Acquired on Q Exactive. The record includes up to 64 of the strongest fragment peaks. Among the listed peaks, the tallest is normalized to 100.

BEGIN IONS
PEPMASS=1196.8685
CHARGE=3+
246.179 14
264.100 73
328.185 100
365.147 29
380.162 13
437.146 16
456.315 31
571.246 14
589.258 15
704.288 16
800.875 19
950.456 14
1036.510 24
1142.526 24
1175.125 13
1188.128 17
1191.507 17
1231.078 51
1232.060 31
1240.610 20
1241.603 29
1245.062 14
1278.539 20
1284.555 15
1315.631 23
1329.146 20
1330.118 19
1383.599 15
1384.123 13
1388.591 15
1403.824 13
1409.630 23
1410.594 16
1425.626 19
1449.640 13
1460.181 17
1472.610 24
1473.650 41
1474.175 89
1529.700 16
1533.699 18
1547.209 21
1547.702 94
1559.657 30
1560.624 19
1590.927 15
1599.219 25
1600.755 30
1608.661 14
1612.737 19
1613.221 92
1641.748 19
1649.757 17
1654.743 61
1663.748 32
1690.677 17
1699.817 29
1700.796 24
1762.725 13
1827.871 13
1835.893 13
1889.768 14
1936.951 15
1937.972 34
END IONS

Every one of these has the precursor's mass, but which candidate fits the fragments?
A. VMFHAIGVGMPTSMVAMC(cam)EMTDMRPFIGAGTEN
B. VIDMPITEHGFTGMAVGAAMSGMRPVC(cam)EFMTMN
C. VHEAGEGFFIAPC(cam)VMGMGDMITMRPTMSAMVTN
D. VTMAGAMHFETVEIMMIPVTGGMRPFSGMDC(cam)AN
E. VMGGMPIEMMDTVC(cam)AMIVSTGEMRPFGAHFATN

B
Count the b and y ions that match: 1 for A, 20 for B, 0 for C, 2 for D and 1 for E.

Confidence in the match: high, 99%
Annotation:
mz,ion
264.10,y2
328.19,b3
365.15,y3
380.16,internal FMT
437.15,internal C(cam)EF
800.88,b15++
1036.51,b9
1231.08,b24++
1240.61,b11
1241.60,b11 isotope
1284.56,y10
1329.15,b26++
1472.61,y12
1473.65,b28++
1474.18,b28++ isotope
1529.70,b14
1547.21,b29++
1559.66,y13
1600.76,b15
1612.74,b30++
1654.74,b31-NH3++
1690.68,y14
1699.82,b16
1700.80,b16 isotope
1827.87,b18
1889.77,y17